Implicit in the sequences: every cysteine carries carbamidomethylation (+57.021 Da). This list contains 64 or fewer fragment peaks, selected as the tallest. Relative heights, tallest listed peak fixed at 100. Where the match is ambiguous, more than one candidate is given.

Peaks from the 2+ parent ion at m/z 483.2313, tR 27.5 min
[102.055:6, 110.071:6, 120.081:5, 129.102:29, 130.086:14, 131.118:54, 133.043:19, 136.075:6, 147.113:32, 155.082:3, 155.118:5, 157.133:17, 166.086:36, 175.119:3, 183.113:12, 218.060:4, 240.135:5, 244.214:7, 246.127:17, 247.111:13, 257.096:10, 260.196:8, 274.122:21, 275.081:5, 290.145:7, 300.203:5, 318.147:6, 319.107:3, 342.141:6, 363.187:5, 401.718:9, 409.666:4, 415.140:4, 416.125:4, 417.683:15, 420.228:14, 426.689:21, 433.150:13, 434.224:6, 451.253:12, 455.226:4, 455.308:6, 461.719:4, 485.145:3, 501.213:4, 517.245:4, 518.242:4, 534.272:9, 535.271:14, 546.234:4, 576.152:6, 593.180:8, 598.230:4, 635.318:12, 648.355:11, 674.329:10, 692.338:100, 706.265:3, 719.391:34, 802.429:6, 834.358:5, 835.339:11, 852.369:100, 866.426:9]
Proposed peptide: ICGTNCIK
ID confidence: 0.99
Chemical formula: C38H68N12O13S2
Error: +1.1 ppm
Intensity explained: 57%
Bond coverage: 7 of 7
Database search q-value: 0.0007
Species: Entamoeba histolytica
Identified fragments: 129.102 -> y1-H2O+, 130.086 -> y1-NH3+, 133.043 -> Imm-C(cam), 147.113 -> y1+, 218.060 -> internal CG, 246.127 -> a2+, 260.196 -> y2+, 274.122 -> b2+, 275.081 -> internal NC, 319.107 -> internal CGT, 417.683 -> y7-H2O++, 420.228 -> y3+, 426.689 -> y7++, 433.150 -> internal CGTN, 517.245 -> y4-NH3+, 518.242 -> a5+, 534.272 -> y4+, 546.234 -> b5+, 635.318 -> y5+, 674.329 -> y6-H2O+, 692.338 -> y6+, 706.265 -> b6+, 834.358 -> y7-H2O+, 835.339 -> y7-NH3+, 852.369 -> y7+
Likely also present: VM(+15.99)ALTASEK/2 at m/z 483.25, with 247.111 -> b2+, 318.147 -> b3+, 363.187 -> y3+, 434.224 -> y4+, 535.271 -> y5+, 648.355 -> y6+, 719.391 -> y7+, 866.426 -> y8+

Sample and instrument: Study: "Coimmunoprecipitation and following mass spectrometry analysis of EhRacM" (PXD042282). The sample originates from Entamoeba histolytica HM-1:IMSS. Experimental condition: strain: HM-1:IMSS; material: trophozoites; genotype: HA-EhRacM overexpression; treatment: DSP crosslinking; medium: BIS medium; extract: anti-HA co-immunoprecipitation eluate. Digestion of the proteins employed trypsin. The mass spectrometer used for acquisition was Orbitrap Fusion Lumos.